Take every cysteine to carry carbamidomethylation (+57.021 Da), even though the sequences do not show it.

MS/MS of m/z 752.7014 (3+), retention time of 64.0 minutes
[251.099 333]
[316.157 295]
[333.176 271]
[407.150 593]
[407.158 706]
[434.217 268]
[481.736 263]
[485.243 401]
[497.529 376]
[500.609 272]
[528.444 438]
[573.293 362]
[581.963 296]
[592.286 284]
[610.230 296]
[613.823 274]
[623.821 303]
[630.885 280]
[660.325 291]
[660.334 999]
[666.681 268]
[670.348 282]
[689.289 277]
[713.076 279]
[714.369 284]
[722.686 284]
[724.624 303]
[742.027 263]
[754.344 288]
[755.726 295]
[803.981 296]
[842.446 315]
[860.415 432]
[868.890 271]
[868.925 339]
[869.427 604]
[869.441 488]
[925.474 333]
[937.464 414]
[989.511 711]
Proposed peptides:
* DYQIDTIYHMASLLSATGEK | 90%
Modified residues: none | Monoisotopic mass: 2255.0780 Da | Error: +1.9 ppm | Backbone bonds with an ion: 6 of 19 | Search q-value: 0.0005 | Protein's organism: Candidatus Lokiarchaeum | Order not shown by the fragments: D1-Y2, D5-L14, S15-A16, G18-K20
Fragment assignments: a2+ at 251.10 | y3+ at 333.18 | b3+ at 407.16 | y4+ at 434.22 | y6+ at 592.29 | y12-H2O++ at 613.82 | y16-NH3++ at 860.42 | y16++ at 868.93 | y16++ M+1 at 869.43 | y17++ at 925.47 | y18++ at 989.51

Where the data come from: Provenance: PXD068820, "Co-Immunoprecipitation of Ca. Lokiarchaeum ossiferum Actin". Source organism: Candidatus Lokiarchaeum ossiferum. Sample conditions: material: formaldehyde-crosslinked cell lysate; treatment: IgG beads (control); extract: immunoprecipitation, on-bead digest. Digestion was done with trypsin. Mass spectrometer: timsTOF HT.